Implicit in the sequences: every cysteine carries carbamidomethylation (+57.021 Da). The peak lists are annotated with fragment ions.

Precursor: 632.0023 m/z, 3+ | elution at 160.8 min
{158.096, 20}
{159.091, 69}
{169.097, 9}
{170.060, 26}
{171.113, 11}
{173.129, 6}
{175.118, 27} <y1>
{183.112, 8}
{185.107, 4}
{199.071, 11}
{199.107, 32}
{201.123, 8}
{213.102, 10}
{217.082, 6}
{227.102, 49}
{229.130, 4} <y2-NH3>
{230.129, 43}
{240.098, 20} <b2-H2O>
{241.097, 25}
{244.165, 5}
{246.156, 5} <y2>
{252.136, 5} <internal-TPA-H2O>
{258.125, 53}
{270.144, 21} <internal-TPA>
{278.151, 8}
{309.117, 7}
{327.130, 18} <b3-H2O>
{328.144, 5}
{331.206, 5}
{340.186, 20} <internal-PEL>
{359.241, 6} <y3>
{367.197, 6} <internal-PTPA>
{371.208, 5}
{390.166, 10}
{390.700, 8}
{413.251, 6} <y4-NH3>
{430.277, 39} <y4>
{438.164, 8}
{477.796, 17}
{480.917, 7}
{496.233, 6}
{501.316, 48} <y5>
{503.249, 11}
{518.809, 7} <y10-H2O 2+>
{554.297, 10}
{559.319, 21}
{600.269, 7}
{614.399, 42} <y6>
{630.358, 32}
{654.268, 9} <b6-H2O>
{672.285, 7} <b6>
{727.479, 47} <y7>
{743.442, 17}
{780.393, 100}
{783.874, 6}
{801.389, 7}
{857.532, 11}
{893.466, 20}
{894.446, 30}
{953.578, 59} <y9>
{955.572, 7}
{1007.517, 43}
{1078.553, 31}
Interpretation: EQSEPTPATPELLAALAR
P(correct): 99%
Formula: C82H136N22O29 | Calculated monoisotopic mass: 1892.9844 Da | Mass error: +0.4 ppm | Cleavages seen: 9 of 17 | Taxon: Pseudomonas aeruginosa | Neutral mass: 1892.985 Da

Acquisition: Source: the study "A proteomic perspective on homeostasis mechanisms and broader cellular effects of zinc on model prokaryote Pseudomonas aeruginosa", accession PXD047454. Species of origin: Pseudomonas aeruginosa PAO1. Experimental condition: material: cells; medium: M9 minimal medium; time: 16 h (mid-log phase). The protein sample was treated with trypsin for digestion. Instrument used: Q Exactive.